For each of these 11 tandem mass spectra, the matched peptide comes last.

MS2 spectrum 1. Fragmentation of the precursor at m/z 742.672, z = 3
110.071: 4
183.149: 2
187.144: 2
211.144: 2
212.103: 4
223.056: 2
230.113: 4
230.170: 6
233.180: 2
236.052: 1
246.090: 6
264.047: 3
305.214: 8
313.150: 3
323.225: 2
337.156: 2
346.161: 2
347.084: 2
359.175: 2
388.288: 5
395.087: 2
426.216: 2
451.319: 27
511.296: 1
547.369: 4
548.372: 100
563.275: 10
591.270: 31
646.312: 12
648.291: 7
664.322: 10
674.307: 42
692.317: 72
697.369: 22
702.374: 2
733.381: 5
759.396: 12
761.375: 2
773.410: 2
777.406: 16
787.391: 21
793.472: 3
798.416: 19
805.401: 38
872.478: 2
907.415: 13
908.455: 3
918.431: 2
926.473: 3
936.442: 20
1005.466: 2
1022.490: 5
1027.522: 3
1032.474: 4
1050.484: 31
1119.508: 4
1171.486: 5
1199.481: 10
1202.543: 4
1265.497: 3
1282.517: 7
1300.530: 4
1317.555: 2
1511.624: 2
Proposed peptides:
1) [+304.2071]-C[+45.9877]HTIMNC[+45.9877]TQTC[+45.9877]PK[+304.2071] - probable
Species: Mus musculus
Precursor neutral mass: 2224.994 Da
Peak identities: immonium H at 110.071, int. TQ-H2O at 212.103, int. TQ at 230.113, int. NC[+45.9877]-CO at 236.052, int. MN at 246.090, int. NC[+45.9877] at 264.047, intact tag at 305.214, int. IMN at 359.175, int. MNC[+45.9877] at 395.087, a1 at 426.216, y1 at 451.319, y2 at 548.372, a2 at 563.275, b2 at 591.270, a3 at 664.322, b3-H2O at 674.307, b3 at 692.317, y3 at 697.369, a4 at 777.406, b4-H2O at 787.391, y4 at 798.416, b4 at 805.401, b5-H2O at 918.431, y5 at 926.473, b5 at 936.442, a6 at 1022.490, y6 at 1027.522, b6-H2O at 1032.474, b6 at 1050.484, a7 at 1171.486, b7 at 1199.481, b8-H2O at 1282.517, b8 at 1300.530, b10-H2O at 1511.624

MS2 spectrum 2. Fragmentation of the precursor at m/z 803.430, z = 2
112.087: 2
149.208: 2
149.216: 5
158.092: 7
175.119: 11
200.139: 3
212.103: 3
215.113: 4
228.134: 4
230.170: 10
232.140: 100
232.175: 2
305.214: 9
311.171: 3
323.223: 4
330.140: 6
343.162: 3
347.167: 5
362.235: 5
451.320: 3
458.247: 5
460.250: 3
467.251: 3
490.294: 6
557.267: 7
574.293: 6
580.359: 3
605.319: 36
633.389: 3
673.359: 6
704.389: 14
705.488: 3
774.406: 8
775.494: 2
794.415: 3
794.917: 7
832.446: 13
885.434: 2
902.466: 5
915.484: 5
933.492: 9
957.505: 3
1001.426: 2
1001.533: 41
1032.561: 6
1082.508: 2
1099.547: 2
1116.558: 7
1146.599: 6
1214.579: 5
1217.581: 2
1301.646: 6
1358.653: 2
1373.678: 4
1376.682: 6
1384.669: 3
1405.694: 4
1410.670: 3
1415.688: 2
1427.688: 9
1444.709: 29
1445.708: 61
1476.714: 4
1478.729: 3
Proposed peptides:
1) (tmtpro)-GQDVQTVNIDGR - confident
Chemical formula: C60[13C]7H113N19[15N]2O24
Calculated monoisotopic mass: 1604.8443 Da
Bond coverage: 11 of 11
Precursor neutral mass: 1604.845 Da
Peak identities: immonium R-NH3 at 112.087, y1-NH3 at 158.092, y1 at 175.119, int. VQ-CO at 200.139, y2-NH3 at 215.113, int. VQ at 228.134, y2 at 232.140, intact tag at 305.214, y3-NH3 at 330.140, int. QDV at 343.162, y3 at 347.167, b1 at 362.235, y4 at 460.250, b2 at 490.294, y5-NH3 at 557.267, y5 at 574.293, b3 at 605.319, y6 at 673.359, b4 at 704.389, y7 at 774.406, p-H2O^2 at 794.415, p-NH3^2 at 794.917, b5 at 832.446, y8-NH3 at 885.434, y8 at 902.466, b6-H2O at 915.484, b6 at 933.492, y9 at 1001.533, b7 at 1032.561, y10 at 1116.558, b8 at 1146.599

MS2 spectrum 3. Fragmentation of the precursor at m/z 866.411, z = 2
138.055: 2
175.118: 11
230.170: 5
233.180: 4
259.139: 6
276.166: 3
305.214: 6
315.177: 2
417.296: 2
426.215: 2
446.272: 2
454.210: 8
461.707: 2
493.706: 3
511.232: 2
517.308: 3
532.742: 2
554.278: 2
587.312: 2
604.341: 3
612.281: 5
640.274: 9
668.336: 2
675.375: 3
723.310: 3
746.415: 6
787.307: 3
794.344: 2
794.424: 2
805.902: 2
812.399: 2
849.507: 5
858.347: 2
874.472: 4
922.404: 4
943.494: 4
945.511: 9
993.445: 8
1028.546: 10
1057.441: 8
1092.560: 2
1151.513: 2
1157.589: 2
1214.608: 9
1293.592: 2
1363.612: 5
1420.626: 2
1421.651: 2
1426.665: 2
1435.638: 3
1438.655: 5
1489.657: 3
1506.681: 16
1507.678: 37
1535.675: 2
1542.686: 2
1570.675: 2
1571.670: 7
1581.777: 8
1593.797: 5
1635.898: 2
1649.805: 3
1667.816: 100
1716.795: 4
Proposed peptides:
1) [+304.2071]-C[+45.9877]GEM[+15.9949]AQAASAAVTR - probable
Species: Mus musculus
Precursor neutral mass: 1730.807 Da
Peak identities: y1 at 175.118, y2-NH3 at 259.139, y2 at 276.166, intact tag at 305.214, a1 at 426.215, y4 at 446.272, b1 at 454.210, b2 at 511.232, y5 at 517.308, y6-NH3 at 587.312, y6 at 604.341, a3 at 612.281, b3 at 640.274, y7 at 675.375, b4-CH4SO at 723.310, y8 at 746.415, b4 at 787.307, b5-CH4SO at 794.344, b5 at 858.347, y9 at 874.472, b6-CH4SO at 922.404, y10 at 945.511, b7-CH4SO at 993.445, y11-CH4SO at 1028.546, b7 at 1057.441, b9-CH4SO at 1151.513, y12-CH4SO at 1157.589, y13-CH4SO at 1214.608, b11-CH4SO at 1293.592, b12-H2O at 1438.655

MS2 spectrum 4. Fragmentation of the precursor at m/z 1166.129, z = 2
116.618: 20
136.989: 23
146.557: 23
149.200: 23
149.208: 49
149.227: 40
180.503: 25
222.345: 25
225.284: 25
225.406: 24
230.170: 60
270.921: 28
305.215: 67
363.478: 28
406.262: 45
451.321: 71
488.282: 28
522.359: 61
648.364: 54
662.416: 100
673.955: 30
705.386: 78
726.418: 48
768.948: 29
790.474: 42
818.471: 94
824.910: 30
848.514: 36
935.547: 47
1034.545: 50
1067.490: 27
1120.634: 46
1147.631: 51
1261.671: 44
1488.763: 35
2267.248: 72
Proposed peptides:
1) (tmtpro)-TNQGISELNASSVGM(ox)AK(tmtpro) - confident
Chemical formula: C85[13C]14H169N23[15N]4O34S
Calculated monoisotopic mass: 2330.2397 Da
Bond coverage: 10 of 16
Species: Mus musculus
Precursor neutral mass: 2330.243 Da
Peak identities: intact tag at 305.215, b1 at 406.262, y1 at 451.321, y2 at 522.359, b3 at 648.364, y4-CH4SO at 662.416, b4 at 705.386, y4 at 726.418, a5 at 790.474, b5 at 818.471, y6-CH4SO at 848.514, y7-CH4SO at 935.547, b7 at 1034.545, y9-CH4SO at 1120.634, b8 at 1147.631, b9 at 1261.671, b12-H2O at 1488.763

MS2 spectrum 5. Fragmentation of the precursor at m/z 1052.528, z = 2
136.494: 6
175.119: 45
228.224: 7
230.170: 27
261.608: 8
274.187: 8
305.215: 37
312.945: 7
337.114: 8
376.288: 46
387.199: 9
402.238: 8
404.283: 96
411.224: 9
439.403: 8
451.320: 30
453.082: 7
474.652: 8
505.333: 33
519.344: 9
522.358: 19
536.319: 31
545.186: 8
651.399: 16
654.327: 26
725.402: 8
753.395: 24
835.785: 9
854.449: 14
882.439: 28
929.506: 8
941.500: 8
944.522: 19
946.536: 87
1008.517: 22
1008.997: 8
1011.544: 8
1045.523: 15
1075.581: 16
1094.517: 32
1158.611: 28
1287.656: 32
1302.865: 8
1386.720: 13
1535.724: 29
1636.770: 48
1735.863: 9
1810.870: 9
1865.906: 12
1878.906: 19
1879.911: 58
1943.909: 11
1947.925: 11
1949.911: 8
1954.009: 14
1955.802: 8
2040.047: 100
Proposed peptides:
1) [+304.2071]-VTC[+45.9877]VEM[+15.9949]EPLAEYVVR - probable
Species: Mus musculus
Precursor neutral mass: 2103.041 Da
Peak identities: y1 at 175.119, y2 at 274.187, intact tag at 305.215, a1 at 376.288, b1 at 404.283, int. EPLA at 411.224, b2 at 505.333, y4 at 536.319, b3 at 654.327, a4 at 725.402, b4 at 753.395, a5 at 854.449, b5 at 882.439, y8-NH3 at 929.506, y8 at 946.536, y9 at 1075.581, b7-CH4SO at 1094.517, y10-CH4SO at 1158.611, y11-CH4SO at 1287.656, y12-CH4SO at 1386.720, y13-CH4SO at 1535.724, y14-CH4SO at 1636.770

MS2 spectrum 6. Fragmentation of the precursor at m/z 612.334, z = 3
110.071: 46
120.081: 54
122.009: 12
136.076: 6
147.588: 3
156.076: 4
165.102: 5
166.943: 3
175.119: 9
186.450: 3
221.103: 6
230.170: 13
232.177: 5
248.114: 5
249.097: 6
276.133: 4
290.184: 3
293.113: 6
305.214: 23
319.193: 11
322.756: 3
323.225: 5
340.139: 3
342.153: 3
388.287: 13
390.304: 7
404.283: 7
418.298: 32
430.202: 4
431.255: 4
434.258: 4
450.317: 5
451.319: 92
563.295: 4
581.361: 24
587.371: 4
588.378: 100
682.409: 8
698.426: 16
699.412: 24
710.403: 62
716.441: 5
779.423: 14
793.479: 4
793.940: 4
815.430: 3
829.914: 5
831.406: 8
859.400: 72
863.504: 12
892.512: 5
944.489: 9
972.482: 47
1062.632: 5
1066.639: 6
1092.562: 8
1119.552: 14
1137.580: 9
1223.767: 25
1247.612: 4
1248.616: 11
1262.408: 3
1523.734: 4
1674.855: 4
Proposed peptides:
1) [+304.2071]-LYEC[+45.9877]LFQHK[+304.2071] - probable
Species: Mus musculus
Precursor neutral mass: 1833.980 Da
Peak identities: immonium H at 110.071, immonium F at 120.081, immonium Y at 136.076, int. FQ at 276.133, int. YE at 293.113, intact tag at 305.214, a1 at 390.304, b1 at 418.298, y1 at 451.319, y6^2 at 563.295, b2 at 581.361, y2 at 588.378, a3 at 682.409, y3-H2O at 698.426, y3-NH3 at 699.412, b3 at 710.403, y3 at 716.441, a4 at 831.406, b4 at 859.400, y4 at 863.504, a5 at 944.489, b5 at 972.482, b6 at 1119.552, b7 at 1247.612

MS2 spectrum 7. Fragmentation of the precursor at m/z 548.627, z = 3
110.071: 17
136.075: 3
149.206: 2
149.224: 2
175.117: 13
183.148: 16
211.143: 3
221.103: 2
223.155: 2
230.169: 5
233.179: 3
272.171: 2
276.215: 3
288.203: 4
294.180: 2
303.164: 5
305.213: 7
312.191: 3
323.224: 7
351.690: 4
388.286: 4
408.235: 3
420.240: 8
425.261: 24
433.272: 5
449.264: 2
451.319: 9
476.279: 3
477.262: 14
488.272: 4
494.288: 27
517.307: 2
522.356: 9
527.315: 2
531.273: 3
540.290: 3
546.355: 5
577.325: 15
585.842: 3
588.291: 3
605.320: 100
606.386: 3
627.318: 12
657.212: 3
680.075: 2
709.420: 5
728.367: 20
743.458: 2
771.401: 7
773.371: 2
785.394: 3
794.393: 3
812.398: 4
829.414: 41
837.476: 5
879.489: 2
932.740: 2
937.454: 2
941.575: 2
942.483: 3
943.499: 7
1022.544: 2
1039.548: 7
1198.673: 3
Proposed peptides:
1) (tmtpro)-DGQPLTTSDHIR - confident
Chemical formula: C63[13C]7H115N19[15N]2O24
Calculated monoisotopic mass: 1642.8599 Da
Bond coverage: 10 of 11
Species: Mus musculus
Precursor neutral mass: 1642.859 Da
Peak identities: immonium H at 110.071, y1 at 175.117, int. PL-CO at 183.148, int. PL at 211.143, y2 at 288.203, int. PLT-H2O at 294.180, intact tag at 305.213, int. PLT at 312.191, y3-NH3 at 408.235, b1 at 420.240, y3 at 425.261, a2 at 449.264, b2 at 477.262, y4 at 540.290, a3 at 577.325, b3-NH3 at 588.291, b3 at 605.320, y5 at 627.318, y6 at 728.367, y7 at 829.414, y9 at 1039.548

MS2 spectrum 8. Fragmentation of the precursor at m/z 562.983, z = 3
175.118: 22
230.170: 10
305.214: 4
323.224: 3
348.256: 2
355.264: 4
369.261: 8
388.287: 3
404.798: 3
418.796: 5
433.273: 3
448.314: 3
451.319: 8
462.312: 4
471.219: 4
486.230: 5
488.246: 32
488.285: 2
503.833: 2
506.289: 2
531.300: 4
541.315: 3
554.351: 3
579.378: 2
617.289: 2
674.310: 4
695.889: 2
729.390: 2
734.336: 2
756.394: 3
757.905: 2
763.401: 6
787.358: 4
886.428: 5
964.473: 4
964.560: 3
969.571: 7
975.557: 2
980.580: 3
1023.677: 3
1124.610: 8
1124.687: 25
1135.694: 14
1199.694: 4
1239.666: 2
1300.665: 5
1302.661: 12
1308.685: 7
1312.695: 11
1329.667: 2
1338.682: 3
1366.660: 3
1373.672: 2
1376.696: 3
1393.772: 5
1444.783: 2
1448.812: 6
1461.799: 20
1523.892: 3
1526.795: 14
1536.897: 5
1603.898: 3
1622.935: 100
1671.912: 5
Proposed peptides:
1) (tmtpro)-K(tmtpro)VSM(ox)EPSER - confident
Chemical formula: C59[13C]14H125N15[15N]4O23S
Calculated monoisotopic mass: 1685.9268 Da
Bond coverage: 6 of 8
Species: Mus musculus
Precursor neutral mass: 1685.927 Da
Peak identities: y1 at 175.118, intact tag at 305.214, b1^2 at 369.261, b2^2 at 418.796, b3^2 at 462.312, y4-NH3 at 471.219, y4 at 488.246, y5 at 617.289, y7-CH4SO at 787.358, y8-CH4SO at 886.428, b5-CH4SO at 1135.694, b5 at 1199.694

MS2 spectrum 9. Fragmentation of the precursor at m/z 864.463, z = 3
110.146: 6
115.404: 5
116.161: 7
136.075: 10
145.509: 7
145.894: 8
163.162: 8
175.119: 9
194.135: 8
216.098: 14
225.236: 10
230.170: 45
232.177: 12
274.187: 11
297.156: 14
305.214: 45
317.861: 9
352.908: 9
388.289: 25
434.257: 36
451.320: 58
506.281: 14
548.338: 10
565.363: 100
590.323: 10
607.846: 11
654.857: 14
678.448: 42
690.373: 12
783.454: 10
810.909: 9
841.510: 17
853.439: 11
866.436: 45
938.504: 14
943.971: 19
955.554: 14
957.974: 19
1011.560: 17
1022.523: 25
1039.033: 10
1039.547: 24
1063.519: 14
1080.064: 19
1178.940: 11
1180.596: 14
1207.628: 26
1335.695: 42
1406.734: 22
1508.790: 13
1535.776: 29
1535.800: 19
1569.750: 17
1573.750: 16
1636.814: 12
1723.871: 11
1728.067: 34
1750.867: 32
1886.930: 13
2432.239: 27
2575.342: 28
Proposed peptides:
1) (tmtpro)-EYRGQTPAQAETNYLNK(tmtpro) - confident
Chemical formula: C101[13C]14H181N27[15N]4O36
Calculated monoisotopic mass: 2590.3637 Da
Bond coverage: 12 of 16
Species: Mus musculus
Precursor neutral mass: 2590.367 Da
Peak identities: immonium Y at 136.075, int. TN at 216.098, int. PAQ at 297.156, intact tag at 305.214, b1 at 434.257, y1 at 451.320, y2-NH3 at 548.338, y2 at 565.363, y3 at 678.448, y4 at 841.510, b5 at 938.504, y5 at 955.554, a6 at 1011.560, b6-NH3 at 1022.523, b6 at 1039.547, b8 at 1207.628, b9 at 1335.695, b10 at 1406.734, b11 at 1535.776, y11-NH3 at 1535.800, b12 at 1636.814, b13 at 1750.867

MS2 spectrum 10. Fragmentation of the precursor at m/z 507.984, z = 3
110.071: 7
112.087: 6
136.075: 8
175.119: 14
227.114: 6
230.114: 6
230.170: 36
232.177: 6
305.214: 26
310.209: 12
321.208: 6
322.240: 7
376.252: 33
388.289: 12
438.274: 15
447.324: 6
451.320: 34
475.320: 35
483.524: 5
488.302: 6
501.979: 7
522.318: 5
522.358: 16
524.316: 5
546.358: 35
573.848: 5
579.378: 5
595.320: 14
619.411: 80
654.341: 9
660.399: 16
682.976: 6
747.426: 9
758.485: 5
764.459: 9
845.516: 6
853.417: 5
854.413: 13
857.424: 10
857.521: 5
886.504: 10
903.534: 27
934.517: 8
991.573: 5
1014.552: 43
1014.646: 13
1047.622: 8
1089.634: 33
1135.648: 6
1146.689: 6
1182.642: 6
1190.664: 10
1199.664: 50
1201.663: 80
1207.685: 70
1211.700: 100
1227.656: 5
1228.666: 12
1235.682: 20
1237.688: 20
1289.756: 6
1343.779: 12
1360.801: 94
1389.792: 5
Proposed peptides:
1) (tmtpro)-AVANSRPAK(tmtpro) - confident
Chemical formula: C54[13C]14H118N16[15N]4O18
Calculated monoisotopic mass: 1520.9284 Da
Bond coverage: 8 of 8
Species: Mus musculus
Precursor neutral mass: 1520.930 Da
Peak identities: immonium R-NH3 at 112.087, intact tag at 305.214, y3^2 at 310.209, b1 at 376.252, a2 at 447.324, y1 at 451.320, b2 at 475.320, p-H2O^3 at 501.979, y2 at 522.358, y7^2 at 524.316, b3 at 546.358, y8^2 at 573.848, y3 at 619.411, b4 at 660.399, b5 at 747.426, y4-NH3 at 758.485, y5-NH3 at 845.516, b6-NH3 at 886.504, b6 at 903.534, y7 at 1047.622, y8 at 1146.689

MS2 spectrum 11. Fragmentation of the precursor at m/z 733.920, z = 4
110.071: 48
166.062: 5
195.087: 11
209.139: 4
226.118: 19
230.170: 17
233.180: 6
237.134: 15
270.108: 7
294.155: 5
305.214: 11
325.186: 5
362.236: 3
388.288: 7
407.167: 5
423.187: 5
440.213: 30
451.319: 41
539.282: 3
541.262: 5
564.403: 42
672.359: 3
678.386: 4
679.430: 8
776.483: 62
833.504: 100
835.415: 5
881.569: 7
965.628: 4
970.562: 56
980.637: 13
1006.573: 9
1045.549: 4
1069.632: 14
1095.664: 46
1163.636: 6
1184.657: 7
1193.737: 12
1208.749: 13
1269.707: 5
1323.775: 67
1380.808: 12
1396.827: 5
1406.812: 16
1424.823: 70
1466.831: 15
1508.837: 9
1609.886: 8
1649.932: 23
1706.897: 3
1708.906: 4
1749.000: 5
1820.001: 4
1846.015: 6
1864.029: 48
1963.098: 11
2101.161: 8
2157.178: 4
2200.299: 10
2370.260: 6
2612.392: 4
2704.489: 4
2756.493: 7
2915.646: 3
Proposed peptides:
1) (tmtpro)-GSK(tmtpro)VDIDTPQVDVHGPDLK(tmtpro) - confident
Chemical formula: C111[13C]21H217N27[15N]6O40
Calculated monoisotopic mass: 2931.6487 Da
Bond coverage: 16 of 18
Species: Mus musculus
Precursor neutral mass: 2931.651 Da
Peak identities: immonium H at 110.071, int. HG at 195.087, int. VH-CO at 209.139, int. PQ at 226.118, int. VH at 237.134, int. GPD at 270.108, int. VHG at 294.155, intact tag at 305.214, int. PQV at 325.186, b1 at 362.236, int. HGPD at 407.167, int. PQVD at 440.213, y1 at 451.319, int. PQVDV at 539.282, y2 at 564.403, y3 at 679.430, y4 at 776.483, y5 at 833.504, b3 at 881.569, y6 at 970.562, b4 at 980.637, y7 at 1069.632, b5 at 1095.664, y8 at 1184.657, b6 at 1208.749, b7 at 1323.775, a8 at 1396.827, b8-H2O at 1406.812, b8 at 1424.823, p^2 at 1466.831, y11 at 1508.837, y12 at 1609.886, b10 at 1649.932, y13-H2O at 1706.897, b11 at 1749.000, y14-H2O at 1820.001, b12-H2O at 1846.015, b12 at 1864.029, b13 at 1963.098, b15 at 2157.178

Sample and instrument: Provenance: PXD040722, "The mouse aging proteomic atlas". The biological material was derived from Mus musculus. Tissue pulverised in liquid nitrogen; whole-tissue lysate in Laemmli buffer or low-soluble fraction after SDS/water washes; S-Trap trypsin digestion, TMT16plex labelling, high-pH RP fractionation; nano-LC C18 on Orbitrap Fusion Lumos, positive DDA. The protease here was trypsin. Tandem mass spectra were obtained on Orbitrap Fusion Lumos.